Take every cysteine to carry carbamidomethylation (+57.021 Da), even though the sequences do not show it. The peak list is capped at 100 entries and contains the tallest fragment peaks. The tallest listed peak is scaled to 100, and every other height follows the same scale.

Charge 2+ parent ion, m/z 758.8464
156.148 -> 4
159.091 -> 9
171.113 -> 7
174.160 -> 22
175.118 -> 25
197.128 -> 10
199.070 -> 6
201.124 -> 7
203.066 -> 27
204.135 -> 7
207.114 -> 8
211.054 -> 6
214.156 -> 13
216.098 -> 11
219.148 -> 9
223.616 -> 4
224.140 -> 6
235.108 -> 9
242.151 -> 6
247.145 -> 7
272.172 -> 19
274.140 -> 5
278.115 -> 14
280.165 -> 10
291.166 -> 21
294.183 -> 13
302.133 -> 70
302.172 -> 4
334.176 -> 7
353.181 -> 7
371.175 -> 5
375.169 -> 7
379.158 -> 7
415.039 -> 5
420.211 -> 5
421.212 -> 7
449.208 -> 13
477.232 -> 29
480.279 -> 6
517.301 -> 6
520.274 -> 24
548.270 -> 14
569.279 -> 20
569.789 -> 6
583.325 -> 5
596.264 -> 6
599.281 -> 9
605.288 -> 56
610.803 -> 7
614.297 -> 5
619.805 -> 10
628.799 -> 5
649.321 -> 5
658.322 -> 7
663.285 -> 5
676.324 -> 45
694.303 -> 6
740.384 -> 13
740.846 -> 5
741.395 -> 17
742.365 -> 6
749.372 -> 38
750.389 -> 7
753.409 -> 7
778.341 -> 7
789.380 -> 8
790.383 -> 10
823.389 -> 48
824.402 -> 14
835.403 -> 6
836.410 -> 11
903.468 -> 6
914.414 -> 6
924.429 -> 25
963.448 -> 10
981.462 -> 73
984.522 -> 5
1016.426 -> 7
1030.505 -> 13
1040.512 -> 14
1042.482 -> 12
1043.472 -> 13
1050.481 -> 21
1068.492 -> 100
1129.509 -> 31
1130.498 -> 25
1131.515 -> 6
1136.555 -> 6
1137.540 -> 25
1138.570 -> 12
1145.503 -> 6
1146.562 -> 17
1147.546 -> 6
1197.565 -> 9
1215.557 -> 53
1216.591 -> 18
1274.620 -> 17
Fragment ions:
y2 +GK 204.135
y3 +S 291.166
y4 +E 420.211
y5 +G 477.232
y6 +A 548.270
y7 +G 605.288
y8 +A 676.324
y9 +F 823.389
y10 +T 924.429
y11 +G 981.462
y12 +S 1068.492
y13 +F 1215.557
b2 +SD 203.066
b3 +V 302.133
b4 +F 449.208
b7 +SGT 694.303
y8-H2O 658.322
y11-H2O 963.448
y12-H2O 1050.481
y13-H2O 1197.565
y13-H2O++ 599.281
a3 274.140
internal FS-CO 207.114
internal VF-CO 219.148
internal FS 235.108
internal VF 247.145
internal VFS 334.176
Possible peptides:
1. SDVFSGTFAGAGESGK [0.99]
Modifications: none; Molecular formula: C65H97N17O25; Monoisotopic mass: 1515.6842 Da; Mass error: -3.9 ppm; Share of listed intensity explained: 48%; Source protein: Coronin (Coro1b, G3I3Z5); Protein positions: 432-447; Taxon: Cricetulus griseus; Termini: one end was not made by the enzyme; Residues the ladder does not order: S1-D2, G15-K16

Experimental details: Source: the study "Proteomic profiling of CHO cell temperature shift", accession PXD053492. Origin (species): Cricetulus griseus. The sample: strain: CHO-K1 (monoclonal antibody producing); material: cells; medium: SFM-II; treatment: temperature shift to 31 °C. Digestion of the proteins employed trypsin. Instrument and fragmentation method: Orbitrap Eclipse, HCD.